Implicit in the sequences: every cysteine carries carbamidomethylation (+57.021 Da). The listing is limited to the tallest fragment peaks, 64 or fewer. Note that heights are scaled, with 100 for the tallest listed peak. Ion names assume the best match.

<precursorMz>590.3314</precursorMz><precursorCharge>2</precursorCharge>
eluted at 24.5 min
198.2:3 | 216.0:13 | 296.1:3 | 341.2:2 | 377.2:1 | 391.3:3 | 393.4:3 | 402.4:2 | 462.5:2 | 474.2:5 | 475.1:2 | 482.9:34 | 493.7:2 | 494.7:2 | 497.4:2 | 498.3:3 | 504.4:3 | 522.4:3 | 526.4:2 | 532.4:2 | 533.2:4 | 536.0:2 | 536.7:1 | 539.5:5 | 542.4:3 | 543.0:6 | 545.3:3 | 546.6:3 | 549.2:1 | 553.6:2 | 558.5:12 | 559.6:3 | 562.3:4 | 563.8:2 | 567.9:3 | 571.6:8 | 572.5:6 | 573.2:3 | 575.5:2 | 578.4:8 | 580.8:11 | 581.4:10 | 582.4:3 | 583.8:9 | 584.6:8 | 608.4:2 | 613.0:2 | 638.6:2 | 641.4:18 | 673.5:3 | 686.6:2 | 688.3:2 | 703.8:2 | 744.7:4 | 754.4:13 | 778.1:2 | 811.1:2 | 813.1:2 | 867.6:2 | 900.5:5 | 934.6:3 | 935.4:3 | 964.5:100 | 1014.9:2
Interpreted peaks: y8 = 964.5, y8++ = 482.9, y5 = 641.4, b2 = 216.0, y6 = 754.4, parent-H2O++ = 581.4, b8-H2O = 900.5, b5-NH3 = 522.4, b3-NH3 = 296.1, b2-H2O = 198.2, y7 = 867.6
Candidates, best first:
1. SKPIIFTMSR (80%)
2. SKPIIFTM[Oxidation]AR (5%)
More than one peptide fits the precursor and some of the fragments.

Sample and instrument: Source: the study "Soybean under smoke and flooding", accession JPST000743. Recorded for this sample: organism: Glycine max. enzyme=trypsin. For these measurements the instrument was LTQ Orbitrap. Low-resolution MS/MS; allow 0.5 m/z on fragment masses.